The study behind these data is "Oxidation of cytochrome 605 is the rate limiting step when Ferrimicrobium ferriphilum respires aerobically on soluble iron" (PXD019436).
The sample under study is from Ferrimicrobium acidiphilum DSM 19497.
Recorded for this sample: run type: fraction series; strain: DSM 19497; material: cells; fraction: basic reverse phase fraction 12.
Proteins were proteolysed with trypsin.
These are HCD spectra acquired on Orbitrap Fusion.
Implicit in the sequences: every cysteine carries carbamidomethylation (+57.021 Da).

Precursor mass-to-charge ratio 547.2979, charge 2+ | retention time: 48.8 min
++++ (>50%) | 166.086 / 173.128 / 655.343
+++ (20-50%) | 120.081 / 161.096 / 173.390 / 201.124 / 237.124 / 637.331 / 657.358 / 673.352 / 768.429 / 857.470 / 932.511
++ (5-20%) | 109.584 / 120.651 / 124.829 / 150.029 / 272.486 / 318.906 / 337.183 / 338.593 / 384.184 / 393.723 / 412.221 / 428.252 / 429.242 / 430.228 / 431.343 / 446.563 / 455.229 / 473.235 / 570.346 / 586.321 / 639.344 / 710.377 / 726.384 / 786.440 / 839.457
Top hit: SLSAAATAIAAF [near certain, 99%]
Mods: none
Chemical formula: C49H80N12O16
Monoisotopic mass: 1092.5815 Da
Share of listed intensity explained: 56%
Backbone bonds with an ion: 6 of 11
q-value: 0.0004
Organism: Ferrimicrobium acidiphilum
Neutral mass: 1092.581 Da
Specificity: one end was not made by the enzyme
Residues whose order the peaks leave open: S1-L2, S3-A5, A6-A8
Ion assignments: 166.09 = y1 | 173.13 = a2 | 655.34 = b8-H2O | 237.12 = y2 | 120.08 = immonium F | 201.12 = b2 | 673.35 = b8 | 768.43 = b9-H2O | 857.47 = b10 | 839.46 = b10-H2O | 786.44 = b9 | 412.22 = b5-H2O | 430.23 = b5